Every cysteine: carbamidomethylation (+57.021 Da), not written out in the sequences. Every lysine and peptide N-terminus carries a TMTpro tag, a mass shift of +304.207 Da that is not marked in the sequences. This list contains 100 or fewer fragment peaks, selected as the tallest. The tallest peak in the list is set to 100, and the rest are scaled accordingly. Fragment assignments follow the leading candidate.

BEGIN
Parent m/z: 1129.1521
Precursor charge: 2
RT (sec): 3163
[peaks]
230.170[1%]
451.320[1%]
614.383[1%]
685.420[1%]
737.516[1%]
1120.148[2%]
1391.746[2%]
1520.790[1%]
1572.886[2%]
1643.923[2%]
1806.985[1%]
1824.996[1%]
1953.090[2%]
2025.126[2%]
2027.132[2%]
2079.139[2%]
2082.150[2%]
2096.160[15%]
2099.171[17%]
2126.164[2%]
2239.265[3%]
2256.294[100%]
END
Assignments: y1 +K = 451.320; y2 +Y = 614.383; y3 +A = 685.420; y10 = 1391.746; y11 +E = 1520.790; b1 +K = 737.516; b9 = 1572.886; b10 +A = 1643.923; b11 +Y = 1806.985; prec-H2O^2 = 1120.148
Candidates, best first:
#1 KEAAENSLVAYK with a sodium ion in place of a proton (+21.982 Da) (unlocalised), probability 0.40
Neutral mass: 2256.290 Da

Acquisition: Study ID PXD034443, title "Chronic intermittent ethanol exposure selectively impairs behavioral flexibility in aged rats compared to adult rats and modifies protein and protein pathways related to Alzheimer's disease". The sample analysed here came from Rattus norvegicus. The sample: material: hippocampus; time: aged (70 weeks old at start); tmt mix: ethanol gavage and water gavage rats; fraction: 7. The proteins were cleaved with trypsin. Instrument = Q Exactive HF.